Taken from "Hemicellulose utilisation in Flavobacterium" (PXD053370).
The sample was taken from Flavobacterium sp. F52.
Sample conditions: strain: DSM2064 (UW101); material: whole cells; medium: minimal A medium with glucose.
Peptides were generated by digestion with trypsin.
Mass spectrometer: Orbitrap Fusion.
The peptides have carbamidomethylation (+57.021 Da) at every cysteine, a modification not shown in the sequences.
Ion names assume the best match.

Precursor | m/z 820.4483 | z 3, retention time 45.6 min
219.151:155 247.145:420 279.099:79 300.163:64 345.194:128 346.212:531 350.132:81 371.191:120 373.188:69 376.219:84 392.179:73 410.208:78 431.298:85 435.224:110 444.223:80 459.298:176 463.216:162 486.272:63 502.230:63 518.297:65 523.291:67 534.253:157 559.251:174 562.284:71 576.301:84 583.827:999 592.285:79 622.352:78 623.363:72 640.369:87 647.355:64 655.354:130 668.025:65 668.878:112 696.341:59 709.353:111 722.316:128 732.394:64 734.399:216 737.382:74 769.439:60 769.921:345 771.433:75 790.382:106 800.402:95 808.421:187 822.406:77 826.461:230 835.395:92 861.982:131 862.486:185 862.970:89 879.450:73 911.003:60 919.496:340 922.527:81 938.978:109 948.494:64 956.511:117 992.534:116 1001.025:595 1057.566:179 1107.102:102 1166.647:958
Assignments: 518.297 -> y4, 655.354 -> y5, 956.511 -> y8, 1166.647 -> y10, 583.827 -> y10 2+, 640.369 -> y11 2+, 668.878 -> y12 2+, 734.399 -> y13 2+, 769.921 -> y14 2+, 826.461 -> y15 2+, 861.982 -> y16 2+, 919.496 -> y17 2+, 1001.025 -> y18 2+, 1057.566 -> y19 2+, 1107.102 -> y20 2+, 247.145 -> b2, 346.212 -> b3, 459.298 -> b4, 622.352 -> b5, 737.382 -> b6, 808.421 -> b7, 992.534 -> b9, 219.151 -> a2, 431.298 -> a4, 350.132 -> internal-YDA, 371.191 -> internal-DAIA, 373.188 -> internal-IAMG, 376.219 -> internal-VIY, 392.179 -> internal-IYD, 463.216 -> internal-IYDA, 523.291 -> internal-FVIY, 862.486 -> y16 2+ isotope
Putative peptide: VFVIYDAIAMGIPLSTIHEITR, probability 99%
Formula: C114H183N27O31S | Calculated mass: 2458.3294 Da | Mass error: -2.6 ppm | Bonds covered: 14 of 21 | Neutral mass: 2458.323 Da | Residues the ladder does not order: V1-F2, P13-L14, S15-I17, E19-R22